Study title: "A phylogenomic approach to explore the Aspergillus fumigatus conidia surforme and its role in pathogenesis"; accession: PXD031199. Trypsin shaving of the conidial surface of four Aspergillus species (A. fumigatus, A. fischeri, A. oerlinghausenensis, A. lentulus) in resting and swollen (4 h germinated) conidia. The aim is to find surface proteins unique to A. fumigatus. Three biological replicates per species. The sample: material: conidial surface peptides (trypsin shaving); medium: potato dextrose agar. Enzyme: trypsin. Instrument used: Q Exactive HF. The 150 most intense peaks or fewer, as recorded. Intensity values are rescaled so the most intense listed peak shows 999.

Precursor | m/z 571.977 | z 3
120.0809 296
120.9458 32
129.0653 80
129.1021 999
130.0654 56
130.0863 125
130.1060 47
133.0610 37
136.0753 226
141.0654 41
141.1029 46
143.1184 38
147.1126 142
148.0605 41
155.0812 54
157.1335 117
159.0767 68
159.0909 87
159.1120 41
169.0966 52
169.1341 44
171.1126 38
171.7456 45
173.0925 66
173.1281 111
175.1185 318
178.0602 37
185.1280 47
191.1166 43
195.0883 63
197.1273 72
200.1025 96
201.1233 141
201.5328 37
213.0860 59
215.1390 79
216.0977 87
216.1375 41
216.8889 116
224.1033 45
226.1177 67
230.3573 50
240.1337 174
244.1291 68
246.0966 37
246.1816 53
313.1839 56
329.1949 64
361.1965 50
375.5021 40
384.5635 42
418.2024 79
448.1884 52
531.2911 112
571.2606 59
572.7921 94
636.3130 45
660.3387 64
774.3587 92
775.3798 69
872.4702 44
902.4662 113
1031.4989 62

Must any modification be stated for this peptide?
No modification to report.

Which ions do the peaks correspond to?
y1 +R = 175.1185; y3 +NE = 418.2024; y4 +L = 531.2911; y5 +E = 660.3387; y6 +N = 774.3587; y7 +K = 902.4662; y8 +E = 1031.4989; b2 +LA = 185.1280; b3 +Q = 313.1839; y10-NH3++ = 636.3130; a2 = 157.1335

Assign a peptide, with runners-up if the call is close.
LAQLEKEKNELNER
Certainty: 99%

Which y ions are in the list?
y1, y3, y4, y5, y6, y7 and y8.